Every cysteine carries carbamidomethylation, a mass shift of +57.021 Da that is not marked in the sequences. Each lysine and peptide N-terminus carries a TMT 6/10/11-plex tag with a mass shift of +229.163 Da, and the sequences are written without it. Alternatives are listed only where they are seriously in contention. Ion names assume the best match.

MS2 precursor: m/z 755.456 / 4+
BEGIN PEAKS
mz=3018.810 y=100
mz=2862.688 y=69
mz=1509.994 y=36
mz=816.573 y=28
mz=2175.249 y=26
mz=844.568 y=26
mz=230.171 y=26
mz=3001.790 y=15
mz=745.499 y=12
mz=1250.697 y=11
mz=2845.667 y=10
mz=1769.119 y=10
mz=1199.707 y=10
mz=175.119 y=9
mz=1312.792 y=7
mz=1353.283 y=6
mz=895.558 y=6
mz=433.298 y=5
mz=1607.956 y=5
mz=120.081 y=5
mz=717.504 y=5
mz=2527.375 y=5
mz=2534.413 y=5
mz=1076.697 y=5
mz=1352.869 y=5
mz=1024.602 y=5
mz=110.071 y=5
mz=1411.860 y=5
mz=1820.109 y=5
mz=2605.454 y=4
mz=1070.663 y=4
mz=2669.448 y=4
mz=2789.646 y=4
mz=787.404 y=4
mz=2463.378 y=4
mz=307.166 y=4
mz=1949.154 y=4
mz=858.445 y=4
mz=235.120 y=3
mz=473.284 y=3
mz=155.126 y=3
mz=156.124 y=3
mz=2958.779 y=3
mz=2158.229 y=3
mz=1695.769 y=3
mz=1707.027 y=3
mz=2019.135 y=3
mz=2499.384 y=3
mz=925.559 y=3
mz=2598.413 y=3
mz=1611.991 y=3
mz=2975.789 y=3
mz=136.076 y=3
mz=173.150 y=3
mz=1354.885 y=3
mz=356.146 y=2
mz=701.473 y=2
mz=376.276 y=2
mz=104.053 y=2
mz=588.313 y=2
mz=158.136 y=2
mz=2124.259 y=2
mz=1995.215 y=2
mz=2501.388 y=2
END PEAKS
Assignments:
3018.810 p
816.573 a(4)
2175.249 y(14)
844.568 b(4)
230.171 tag ion
745.499 b(3)
1250.697 y(8)
1769.119 b(10)
1199.707 b(7)
175.119 y(1)
1312.792 b(8)
895.558 y(5)
1607.956 y(9)
717.504 a(3)
1024.602 y(6)
1411.860 b(9)
1820.109 y(11)
1070.663 b(6)
1949.154 y(12)
2158.229 y(14)-NH3
1707.027 y(10)
925.559 internal PEELVK
136.076 Imm-Y
356.146 internal PEE
2124.259 b(13)
1995.215 b(12)
Match: GKTVPEELVKPEELSKYR [firm, 99%]
Calculated monoisotopic mass: 3017.7936 Da
Intensity explained: 56%
Bonds covered: 10 of 17
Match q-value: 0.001
Taxon: Homo sapiens
Precursor neutral mass: 3017.795 Da
Residues the ladder does not order: G1-T3, P5-E6, P11-E12, L14-Y17

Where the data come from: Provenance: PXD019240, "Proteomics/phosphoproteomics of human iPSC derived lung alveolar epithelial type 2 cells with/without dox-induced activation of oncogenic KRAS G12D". Sample origin: Homo sapiens. Recorded for this sample: strain: iPSC line with NKX2-1 GFP and SFTPC tdTomato reporters; material: iPSC-derived alveolar epithelial type 2 cells; genotype: doxycycline-inducible KRAS G12D in AAVS1; extract: whole proteome; tmt mix: doxycycline vs vehicle. Digestion: trypsin. Acquired on Q Exactive HF-X. These are deconvoluted peaks, so an ion of higher charge, the precursor included, can appear at its 1+ m/z.